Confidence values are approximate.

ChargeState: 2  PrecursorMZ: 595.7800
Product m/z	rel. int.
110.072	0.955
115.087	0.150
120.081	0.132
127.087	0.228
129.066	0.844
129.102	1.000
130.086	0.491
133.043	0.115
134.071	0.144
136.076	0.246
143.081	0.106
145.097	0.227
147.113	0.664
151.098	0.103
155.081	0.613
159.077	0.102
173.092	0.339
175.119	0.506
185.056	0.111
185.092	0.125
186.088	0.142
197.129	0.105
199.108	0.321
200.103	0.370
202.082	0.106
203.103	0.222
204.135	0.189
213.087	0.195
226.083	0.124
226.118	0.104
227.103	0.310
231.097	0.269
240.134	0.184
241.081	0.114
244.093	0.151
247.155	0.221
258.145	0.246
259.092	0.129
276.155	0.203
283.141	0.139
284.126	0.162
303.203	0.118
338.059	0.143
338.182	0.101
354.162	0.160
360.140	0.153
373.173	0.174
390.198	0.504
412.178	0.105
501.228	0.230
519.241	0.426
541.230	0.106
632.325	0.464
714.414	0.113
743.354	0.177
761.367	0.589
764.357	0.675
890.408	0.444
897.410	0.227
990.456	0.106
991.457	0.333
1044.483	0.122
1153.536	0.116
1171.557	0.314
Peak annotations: 147.11 [y1 +K], 276.16 [y2 +E], 390.20 [y3 +N], 519.24 [y4 +E], 632.33 [y5 +I], 761.37 [y6 +E], 890.41 [y7 +E], 991.46 [y8 +T], 129.07 [b2 +GA], 200.10 [b3 +A], 129.10 [y1-H2O], 130.09 [y1-NH3], 258.15 [y2-H2O], 373.17 [y3-NH3], 501.23 [y4-H2O], 743.35 [y6-H2O], 1044.48 [y9-H2O], 283.14 [b4-H2O], 412.18 [b5-H2O], 541.23 [b6-H2O], 115.09 [internal AA-CO], 143.08 [internal AA], 145.10 [internal AT-CO], 155.08 [internal AT-H2O], 173.09 [internal AT], 203.10 [internal TE-CO], 213.09 [internal TE-H2O], 226.08 [internal EN-H2O], 231.10 [internal TE], 241.08 [internal EE-H2O], 244.09 [internal EN], 259.09 [internal EE], 360.14 [internal TEE]
Sequence: GAATEEIENEK (0.99)
Modifications: none
Chemical formula: C48H79N13O22
Precursor error: -0.7 ppm
Bonds covered: 9 of 10
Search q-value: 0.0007
Precursor neutral mass: 1189.545 Da

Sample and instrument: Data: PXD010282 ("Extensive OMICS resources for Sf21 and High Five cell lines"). The study's record names Spodoptera frugiperda and Trichoplusia ni. Sample details: strain: Sf21; material: cells; extract: tryptic peptides, high pH reversed-phase prefractionated; method: MaxQuant Andromeda peak list, HCD FTMS. For digestion, trypsin was used. Processing: isotope clusters collapsed and converted to charge 1; other peaks left as measured.